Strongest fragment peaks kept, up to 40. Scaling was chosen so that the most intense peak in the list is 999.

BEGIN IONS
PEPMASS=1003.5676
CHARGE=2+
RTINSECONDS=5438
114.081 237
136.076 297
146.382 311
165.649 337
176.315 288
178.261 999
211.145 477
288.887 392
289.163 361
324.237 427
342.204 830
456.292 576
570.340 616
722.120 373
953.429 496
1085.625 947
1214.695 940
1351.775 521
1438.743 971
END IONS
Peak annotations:
- b3, 342.204
- y4, 456.292
- y10, 1085.625
- y11, 1214.695
- y13, 1438.743
Sequences that fit:
* LVELLSHESTLVQTPALR - 90%
Backbone bonds with an ion: 5 of 17 | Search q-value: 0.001 | Order not fixed by the main ion series: L1-E3, S6-H7, S9-T14, P15-R18

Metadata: Sample conditions: organism: Saccharomyces cerevisiae. Proteolysis: trypsin. The experiment used HCD for fragmentation.